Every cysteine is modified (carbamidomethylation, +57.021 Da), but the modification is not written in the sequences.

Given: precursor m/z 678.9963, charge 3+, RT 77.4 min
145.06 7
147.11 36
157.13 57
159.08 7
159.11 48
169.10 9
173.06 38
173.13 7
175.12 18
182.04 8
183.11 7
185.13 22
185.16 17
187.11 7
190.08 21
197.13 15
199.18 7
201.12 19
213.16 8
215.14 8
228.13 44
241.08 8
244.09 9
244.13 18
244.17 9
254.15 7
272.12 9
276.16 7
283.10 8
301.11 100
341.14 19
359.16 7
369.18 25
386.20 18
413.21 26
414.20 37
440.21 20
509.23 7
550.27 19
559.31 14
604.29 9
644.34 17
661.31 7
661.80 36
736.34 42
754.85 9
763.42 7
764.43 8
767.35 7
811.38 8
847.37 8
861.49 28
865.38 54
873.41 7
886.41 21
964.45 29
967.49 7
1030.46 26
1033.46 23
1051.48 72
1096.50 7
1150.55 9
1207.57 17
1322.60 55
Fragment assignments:
147.11	y1
276.16	y2
413.21	y3
550.27	y4
736.34	y6
865.38	y7
964.45	y8
1051.48	y9
1150.55	y10
1207.57	y11
604.29	y11++
1322.60	y12
661.80	y12++
754.85	y14++
173.06	b2
301.11	b3
414.20	b4
661.31	y5-H2O
847.37	y7-H2O
283.10	b3-H2O
145.06	a2
386.20	a4
159.11	int SV-CO
169.10	int SV-H2O
173.13	int LS-CO
183.11	int LS-H2O
187.11	int SV
201.12	int LS
244.09	int DQ
244.13	int GVS
272.12	int VN[+0.9840]G
359.16	int SVN[+0.9840]G
Likeliest peptide: GDQLLSVN[+0.9840]GVSVEGEHHEK (confident, 99%)
PTMs: deamidation on N8; Formula: C85H135N25O33; Precursor error: +0.8 ppm; Share of listed intensity explained: 61%; Cleavages seen: 15 of 18; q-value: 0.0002; Neutral mass: 2033.967 Da; Order not shown by the fragments: G1-D2, S6-V7, G14-E15

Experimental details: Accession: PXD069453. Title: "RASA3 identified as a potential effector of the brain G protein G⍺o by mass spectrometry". Species sampled: Mus musculus. The study asks whether activated Gαo directly binds effector proteins in the brain. Gαo complexes were immunopurified from mouse brain lysates pretreated with GDP or GTPγS, with control IgG immunoprecipitations as negative controls, in triplicate, and analysed by LC-MS/MS to find proteins enriched with active Gαo. Sample details: material: whole brain lysate immunoprecipitate; treatment: anti-Gαo IP, GDP; dose: 100 µM nucleotide; extract: gel plug in-gel tryptic digest. The digest was prepared with trypsin. Source instrument: Q Exactive Plus.